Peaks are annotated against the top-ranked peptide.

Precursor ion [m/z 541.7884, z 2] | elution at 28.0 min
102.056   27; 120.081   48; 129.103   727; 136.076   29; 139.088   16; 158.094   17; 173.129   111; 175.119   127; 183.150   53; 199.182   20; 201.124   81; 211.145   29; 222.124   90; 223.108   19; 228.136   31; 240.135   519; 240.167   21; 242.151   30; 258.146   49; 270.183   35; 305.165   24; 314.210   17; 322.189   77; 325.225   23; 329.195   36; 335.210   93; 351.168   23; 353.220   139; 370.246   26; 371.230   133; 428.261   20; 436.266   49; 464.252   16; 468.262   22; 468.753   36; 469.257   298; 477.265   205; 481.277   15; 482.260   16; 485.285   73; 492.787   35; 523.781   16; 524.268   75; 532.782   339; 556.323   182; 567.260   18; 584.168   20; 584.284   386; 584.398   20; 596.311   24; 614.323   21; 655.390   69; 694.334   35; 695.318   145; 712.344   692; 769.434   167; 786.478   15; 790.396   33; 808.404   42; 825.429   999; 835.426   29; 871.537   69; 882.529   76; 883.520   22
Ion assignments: 825.429 y6; 712.344 y5; 240.135 b2-18; 584.284 y4; 532.782 p-18^2+; 469.257 y3; 477.265 y7^2+; 695.318 y5-17; 353.220 b3-18; 371.230 b3; 175.119 y1; 322.189 y2; 258.146 b2; 120.081 imm(F); 808.404 y6-17; 468.753 y7-17^2+; 694.334 y5-18; 242.151 int(LQ); 102.056 a1; 370.246 int(KLQ); 596.311 b5-18; 305.165 y2-17; 468.262 y7-18^2+; 567.260 y4-17; 158.094 y1-17; 482.260 b4-17; 481.277 b4-18
Peptide: EKLQDFFR 0.99
Modifications: none
Formula: C50H75N13O14
Precursor error: +6.1 ppm
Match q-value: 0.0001
Order not fixed by the main ion series: none
Probable co-eluting peptide: SLLNVAGVGPR [z=2] - 201.124 b2; 314.210 b3; 329.195 y3; 428.261 y4; 485.285 y5; 556.323 y6; 655.390 y7; 769.434 y8

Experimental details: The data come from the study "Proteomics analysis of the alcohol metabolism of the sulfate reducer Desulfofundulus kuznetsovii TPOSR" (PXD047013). Taxon: Desulfofundulus sp. TPOSR. Conditions of this sample: strain: TPOSR (DSM 110707); genome: GCF_011393055.1; material: cells; treatment: lactate (20 mM) as electron donor; time: mid-exponential phase. Proteins were subjected to digestion with trypsin. Instrument: Orbitrap Exploris 480; fragmentation: HCD.